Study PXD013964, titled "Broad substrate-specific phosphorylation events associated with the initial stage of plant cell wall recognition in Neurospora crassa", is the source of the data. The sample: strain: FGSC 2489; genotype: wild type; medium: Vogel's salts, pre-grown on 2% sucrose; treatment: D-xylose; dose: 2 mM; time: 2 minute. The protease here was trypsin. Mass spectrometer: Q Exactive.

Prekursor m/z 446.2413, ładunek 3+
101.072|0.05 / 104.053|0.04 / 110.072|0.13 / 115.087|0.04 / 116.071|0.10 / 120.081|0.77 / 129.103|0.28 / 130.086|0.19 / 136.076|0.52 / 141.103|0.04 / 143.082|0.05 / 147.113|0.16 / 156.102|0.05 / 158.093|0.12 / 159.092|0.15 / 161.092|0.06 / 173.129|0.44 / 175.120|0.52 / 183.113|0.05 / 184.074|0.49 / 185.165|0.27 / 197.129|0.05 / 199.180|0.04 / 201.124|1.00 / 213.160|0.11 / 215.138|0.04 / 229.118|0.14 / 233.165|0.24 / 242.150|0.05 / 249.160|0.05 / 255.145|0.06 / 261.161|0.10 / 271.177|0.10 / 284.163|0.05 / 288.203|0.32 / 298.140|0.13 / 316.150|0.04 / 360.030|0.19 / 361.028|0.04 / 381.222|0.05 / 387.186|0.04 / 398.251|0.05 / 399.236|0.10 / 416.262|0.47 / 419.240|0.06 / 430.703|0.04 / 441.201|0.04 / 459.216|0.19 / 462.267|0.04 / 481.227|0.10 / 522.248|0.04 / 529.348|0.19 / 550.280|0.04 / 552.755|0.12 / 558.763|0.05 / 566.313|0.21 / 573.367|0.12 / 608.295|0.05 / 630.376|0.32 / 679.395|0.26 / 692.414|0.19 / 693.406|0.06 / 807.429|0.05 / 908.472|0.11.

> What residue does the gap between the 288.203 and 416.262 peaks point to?
Taking the difference yields 128.059, in agreement with glutamine (Q), residue mass 128.059.

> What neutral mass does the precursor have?
By the relation M = (m/z − 1.00728) × 3, M is 1335.702 Da.

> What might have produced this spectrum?
DISLTDYIQIR
How sure: 99%
Could also be: none found

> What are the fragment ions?
175.120: y1, 288.203: y2, 416.262: y3, 529.348: y4, 692.414: y5, 807.429: y6, 908.472: y7, 229.118: b2, 316.150: b3, 158.093: y1-NH3, 271.177: y2-NH3, 398.251: y3-H2O, 399.236: y3-NH3, 298.140: b3-H2O, 201.124: a2, 101.072: immonium Q, 136.076: immonium Y

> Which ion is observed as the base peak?
The peak at m/z 201.124 comes from a2, that is, the first 2 residues (DI), charge 1+, minus CO.

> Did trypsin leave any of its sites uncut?
There are none.

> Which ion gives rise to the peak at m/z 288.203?
The ion observed at m/z 288.203 is y2. It represents the last 2 residues (IR), charge 1+.